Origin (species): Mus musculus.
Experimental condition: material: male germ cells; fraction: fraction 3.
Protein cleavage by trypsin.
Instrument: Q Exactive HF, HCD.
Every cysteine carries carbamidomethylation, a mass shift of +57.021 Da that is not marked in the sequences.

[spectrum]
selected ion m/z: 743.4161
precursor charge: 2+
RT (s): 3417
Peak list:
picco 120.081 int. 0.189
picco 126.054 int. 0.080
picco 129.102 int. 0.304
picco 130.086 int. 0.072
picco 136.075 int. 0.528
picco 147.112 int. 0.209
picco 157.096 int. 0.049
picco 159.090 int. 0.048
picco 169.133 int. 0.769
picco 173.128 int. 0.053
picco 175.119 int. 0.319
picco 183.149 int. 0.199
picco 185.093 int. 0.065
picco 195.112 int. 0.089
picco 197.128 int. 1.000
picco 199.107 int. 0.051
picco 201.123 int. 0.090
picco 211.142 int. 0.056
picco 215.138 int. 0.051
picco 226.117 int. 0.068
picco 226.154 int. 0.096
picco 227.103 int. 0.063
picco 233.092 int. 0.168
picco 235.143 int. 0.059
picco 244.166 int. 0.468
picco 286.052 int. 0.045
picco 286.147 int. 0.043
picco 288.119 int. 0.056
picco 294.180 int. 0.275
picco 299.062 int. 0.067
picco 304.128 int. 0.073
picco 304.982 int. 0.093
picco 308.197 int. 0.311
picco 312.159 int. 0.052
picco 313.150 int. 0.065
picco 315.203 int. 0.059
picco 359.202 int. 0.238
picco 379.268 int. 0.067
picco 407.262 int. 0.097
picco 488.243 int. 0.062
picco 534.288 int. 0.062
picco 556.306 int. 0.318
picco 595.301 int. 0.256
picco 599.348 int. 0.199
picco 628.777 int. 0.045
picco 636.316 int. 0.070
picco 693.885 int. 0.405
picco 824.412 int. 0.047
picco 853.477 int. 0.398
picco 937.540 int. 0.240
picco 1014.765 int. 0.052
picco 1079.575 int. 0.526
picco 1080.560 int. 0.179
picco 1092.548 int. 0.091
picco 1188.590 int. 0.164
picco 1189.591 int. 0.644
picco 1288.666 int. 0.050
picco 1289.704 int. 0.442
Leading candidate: VPPLPEPSLPSQPK - 99%
Formula: C69H112N16O20
Monoisotopic mass: 1484.8239 Da
Precursor error: -4.2 ppm
Share of listed intensity explained: 61%
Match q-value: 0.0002
Protein: Probable E3 ubiquitin-protein ligase HECTD2 (Hectd2, Q8CDU6)
Organism: Mus musculus
Peak identities: 147.112 -> y_1 | 244.166 -> y_2 | 556.306 -> y_5 | 853.477 -> y_8 | 1079.575 -> y_10 | 1289.704 -> y_12 | 693.885 -> y_13^2 | 197.128 -> b_2 | 294.180 -> b_3 | 407.262 -> b_4 | 129.102 -> y_1-H2O | 130.086 -> y_1-NH3 | 226.154 -> y_2-H2O | 169.133 -> a_2 | 379.268 -> a_4 | 157.096 -> int PS-CO | 173.128 -> int SL-CO | 183.149 -> int PL-CO | 185.093 -> int PS | 195.112 -> int PP | 199.107 -> int PE-CO | 201.123 -> int SL | 211.142 -> int PL | 226.117 -> int QP | 227.103 -> int PE | 308.197 -> int PPL | 313.150 -> int PSQ | 534.288 -> int PPLPE